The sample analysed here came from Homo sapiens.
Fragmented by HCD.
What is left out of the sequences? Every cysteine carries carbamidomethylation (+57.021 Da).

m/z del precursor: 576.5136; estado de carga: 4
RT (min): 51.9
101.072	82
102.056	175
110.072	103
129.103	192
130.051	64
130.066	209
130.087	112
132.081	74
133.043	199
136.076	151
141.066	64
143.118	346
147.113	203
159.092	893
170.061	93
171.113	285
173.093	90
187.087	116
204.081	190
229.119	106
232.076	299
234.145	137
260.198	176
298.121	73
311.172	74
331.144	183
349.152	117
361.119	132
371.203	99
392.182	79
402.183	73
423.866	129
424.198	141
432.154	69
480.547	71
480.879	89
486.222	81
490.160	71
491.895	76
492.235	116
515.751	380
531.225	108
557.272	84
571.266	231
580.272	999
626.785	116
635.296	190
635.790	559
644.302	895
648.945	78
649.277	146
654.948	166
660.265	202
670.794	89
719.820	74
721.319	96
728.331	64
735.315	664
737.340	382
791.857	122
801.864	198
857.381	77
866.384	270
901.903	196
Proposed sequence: [Acetyl]-KVACAEEWQESRTEGEHSK (confidence 0.90)
Mods: acetylation on the N-terminus
Precursor error: -1.4 ppm
Explained intensity: 70%
Bond coverage: 13 of 18
Protein: TIP41-like protein (TIPRL, O75663)
Residues: 84-102
Precursor neutral mass: 2302.025 Da
Order not shown by the fragments: V2-A3, S11-E14, G15-E16
Peak annotations: 101.072 is immonium Q | 102.056 is immonium E | 110.072 is immonium H | 129.103 is y1-H2O | 130.087 is y1-NH3 | 133.043 is immonium C(cam) | 143.118 is a1 | 147.113 is y1 | 159.092 is immonium W | 171.113 is b1 | 204.081 is AC-CO internal | 232.076 is AC internal | 234.145 is y2 | 331.144 is VAC internal | 361.119 is CAE internal | 371.203 is y3 | 402.183 is VACA internal | 432.154 is ACAE internal | 490.160 is CAEE internal | 491.895 is y12(3+) | 515.751 is y9(2+) | 531.225 is WQES internal | 557.272 is y5 | 571.266 is y10-H2O(2+) | 580.272 is y10(2+) | 635.296 is y11-H2O(2+) | 635.790 is y11-NH3(2+) | 644.302 is y11(2+) | 654.948 is y16(3+) | 728.331 is y12-H2O(2+) | 737.340 is y12(2+) | 801.864 is y13(2+) | 857.381 is y14-H2O(2+) | 866.384 is y14(2+) | 901.903 is y15(2+)